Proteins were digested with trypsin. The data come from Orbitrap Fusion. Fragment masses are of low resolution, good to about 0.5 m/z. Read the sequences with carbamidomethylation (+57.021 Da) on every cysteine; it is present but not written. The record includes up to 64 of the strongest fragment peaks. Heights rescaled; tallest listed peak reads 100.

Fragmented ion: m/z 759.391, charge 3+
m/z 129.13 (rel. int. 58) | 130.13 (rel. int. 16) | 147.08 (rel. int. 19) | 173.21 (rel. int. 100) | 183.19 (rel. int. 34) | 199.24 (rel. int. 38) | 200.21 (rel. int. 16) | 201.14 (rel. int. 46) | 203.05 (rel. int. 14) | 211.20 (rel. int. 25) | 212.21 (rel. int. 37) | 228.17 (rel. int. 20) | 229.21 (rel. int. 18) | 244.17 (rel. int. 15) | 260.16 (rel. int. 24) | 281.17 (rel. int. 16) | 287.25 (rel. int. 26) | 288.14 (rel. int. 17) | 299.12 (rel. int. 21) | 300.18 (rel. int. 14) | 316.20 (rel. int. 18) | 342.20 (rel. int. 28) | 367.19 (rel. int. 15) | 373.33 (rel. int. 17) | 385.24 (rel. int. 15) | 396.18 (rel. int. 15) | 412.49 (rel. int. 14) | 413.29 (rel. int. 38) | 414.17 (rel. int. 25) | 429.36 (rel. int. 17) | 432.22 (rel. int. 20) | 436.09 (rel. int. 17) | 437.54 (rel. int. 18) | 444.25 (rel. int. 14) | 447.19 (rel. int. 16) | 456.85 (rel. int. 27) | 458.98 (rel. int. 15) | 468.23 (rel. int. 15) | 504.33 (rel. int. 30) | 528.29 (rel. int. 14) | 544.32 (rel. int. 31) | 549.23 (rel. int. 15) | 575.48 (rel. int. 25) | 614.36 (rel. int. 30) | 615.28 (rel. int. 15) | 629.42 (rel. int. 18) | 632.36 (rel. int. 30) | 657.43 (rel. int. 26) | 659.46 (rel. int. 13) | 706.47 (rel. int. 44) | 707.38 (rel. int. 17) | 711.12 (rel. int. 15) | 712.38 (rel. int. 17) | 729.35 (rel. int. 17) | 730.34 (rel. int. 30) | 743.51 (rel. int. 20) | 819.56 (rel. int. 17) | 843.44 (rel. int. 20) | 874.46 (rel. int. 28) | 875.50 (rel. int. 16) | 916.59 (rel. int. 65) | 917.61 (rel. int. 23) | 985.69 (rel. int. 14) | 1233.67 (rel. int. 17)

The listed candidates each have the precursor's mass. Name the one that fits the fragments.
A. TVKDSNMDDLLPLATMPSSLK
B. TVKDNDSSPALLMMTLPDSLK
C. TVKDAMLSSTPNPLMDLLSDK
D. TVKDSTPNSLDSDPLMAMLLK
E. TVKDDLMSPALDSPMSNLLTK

Pick D, TVKDSTPNSLDSDPLMAMLLK. The b and y ions that match come to 6 for A, 6 for B, 7 for C, 18 for D and 4 for E.

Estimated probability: 99%
Fragment annotation:
147.08  y1
260.16  y2
373.33  y3
504.33  y4
575.48  y5
706.47  y6
819.56  y7
916.59  y8
458.98  y8^2
1233.67  y11
201.14  b2
444.25  b4
632.36  b6
843.44  b8
129.13  y1-H2O
183.19  b2-H2O
712.38  b7-NH3
173.21  a2
614.36  b6-H2O or b12-H2O^2
729.35  b7 or b14^2
707.38  y6 M+1
917.61  y8 M+1